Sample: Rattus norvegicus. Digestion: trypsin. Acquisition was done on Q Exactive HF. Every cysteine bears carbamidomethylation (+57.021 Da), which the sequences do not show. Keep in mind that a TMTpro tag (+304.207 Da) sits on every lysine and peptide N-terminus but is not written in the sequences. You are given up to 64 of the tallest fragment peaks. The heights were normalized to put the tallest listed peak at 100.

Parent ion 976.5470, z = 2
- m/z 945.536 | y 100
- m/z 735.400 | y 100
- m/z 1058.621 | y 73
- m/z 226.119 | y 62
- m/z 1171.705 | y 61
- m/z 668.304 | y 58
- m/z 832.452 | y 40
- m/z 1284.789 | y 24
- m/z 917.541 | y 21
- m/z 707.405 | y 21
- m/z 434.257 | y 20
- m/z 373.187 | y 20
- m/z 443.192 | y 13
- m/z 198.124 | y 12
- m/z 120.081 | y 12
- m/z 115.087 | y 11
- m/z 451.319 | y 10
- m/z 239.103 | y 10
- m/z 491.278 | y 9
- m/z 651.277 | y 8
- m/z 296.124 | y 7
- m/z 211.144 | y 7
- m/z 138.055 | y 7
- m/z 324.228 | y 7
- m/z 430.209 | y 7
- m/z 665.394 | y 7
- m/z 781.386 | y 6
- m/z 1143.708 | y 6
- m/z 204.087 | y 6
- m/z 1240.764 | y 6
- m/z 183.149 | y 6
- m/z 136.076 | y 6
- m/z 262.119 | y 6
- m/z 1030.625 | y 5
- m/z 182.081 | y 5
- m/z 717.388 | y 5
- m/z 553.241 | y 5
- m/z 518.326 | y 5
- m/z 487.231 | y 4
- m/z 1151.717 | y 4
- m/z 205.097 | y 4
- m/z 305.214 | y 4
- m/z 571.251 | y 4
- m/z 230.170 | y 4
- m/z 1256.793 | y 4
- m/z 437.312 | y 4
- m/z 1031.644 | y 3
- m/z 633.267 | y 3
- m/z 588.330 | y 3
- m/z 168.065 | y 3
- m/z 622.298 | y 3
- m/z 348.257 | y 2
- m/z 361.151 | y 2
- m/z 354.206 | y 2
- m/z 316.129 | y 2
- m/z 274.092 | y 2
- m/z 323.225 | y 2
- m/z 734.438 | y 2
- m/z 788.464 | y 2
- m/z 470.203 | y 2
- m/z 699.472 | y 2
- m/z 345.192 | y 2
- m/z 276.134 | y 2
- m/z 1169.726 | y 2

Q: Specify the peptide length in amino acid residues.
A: 15 amino acid residues.

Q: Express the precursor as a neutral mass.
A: Neutral mass = 2 × (m/z − 1.00728) = 1951.079 Da.

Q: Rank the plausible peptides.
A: EGPFPLILLPQFGGY (secure)

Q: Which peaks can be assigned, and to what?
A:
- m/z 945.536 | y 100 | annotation b6
- m/z 735.400 | y 100 | annotation b4
- m/z 1058.621 | y 73 | annotation b7
- m/z 226.119 | y 62 | annotation int PQ
- m/z 1171.705 | y 61 | annotation b8
- m/z 668.304 | y 58 | annotation y6
- m/z 832.452 | y 40 | annotation b5
- m/z 1284.789 | y 24 | annotation b9
- m/z 917.541 | y 21 | annotation a6
- m/z 707.405 | y 21 | annotation a4
- m/z 434.257 | y 20 | annotation b1
- m/z 373.187 | y 20 | annotation int PQF
- m/z 443.192 | y 13 | annotation y4
- m/z 198.124 | y 12 | annotation int PQ-28
- m/z 120.081 | y 12 | annotation immonium F
- m/z 115.087 | y 11 | annotation ?
- m/z 451.319 | y 10 | annotation ?
- m/z 239.103 | y 10 | annotation y2
- m/z 491.278 | y 9 | annotation b2
- m/z 651.277 | y 8 | annotation y6-17
- m/z 296.124 | y 7 | annotation y3
- m/z 211.144 | y 7 | annotation int PL
- m/z 138.055 | y 7 | annotation ?
- m/z 324.228 | y 7 | annotation int PLI
- m/z 430.209 | y 7 | annotation int PQFG
- m/z 665.394 | y 7 | annotation ?
- m/z 781.386 | y 6 | annotation y7
- m/z 1143.708 | y 6 | annotation a8
- m/z 204.087 | y 6 | annotation ?
- m/z 1240.764 | y 6 | annotation ?
- m/z 183.149 | y 6 | annotation int PL-28
- m/z 136.076 | y 6 | annotation immonium Y
- m/z 262.119 | y 6 | annotation int FGG
- m/z 1030.625 | y 5 | annotation a7
- m/z 182.081 | y 5 | annotation y1
- m/z 717.388 | y 5 | annotation b4-18
- m/z 553.241 | y 5 | annotation ?
- m/z 518.326 | y 5 | annotation ?
- m/z 487.231 | y 4 | annotation int PQFGG
- m/z 1151.717 | y 4 | annotation ?
- m/z 205.097 | y 4 | annotation int FG
- m/z 305.214 | y 4 | annotation tag ion
- m/z 571.251 | y 4 | annotation y5
- m/z 230.170 | y 4 | annotation ?
- m/z 1256.793 | y 4 | annotation a9
- m/z 437.312 | y 4 | annotation int PLIL
- m/z 1031.644 | y 3 | annotation ?
- m/z 633.267 | y 3 | annotation ?
- m/z 588.330 | y 3 | annotation b3
- m/z 168.065 | y 3 | annotation ?
- m/z 622.298 | y 3 | annotation ?
- m/z 348.257 | y 2 | annotation ?
- m/z 361.151 | y 2 | annotation ?
- m/z 354.206 | y 2 | annotation ?
- m/z 316.129 | y 2 | annotation ?
- m/z 274.092 | y 2 | annotation ?
- m/z 323.225 | y 2 | annotation ?
- m/z 734.438 | y 2 | annotation ?
- m/z 788.464 | y 2 | annotation ?
- m/z 470.203 | y 2 | annotation ?
- m/z 699.472 | y 2 | annotation ?
- m/z 345.192 | y 2 | annotation ?
- m/z 276.134 | y 2 | annotation int QF
- m/z 1169.726 | y 2 | annotation ?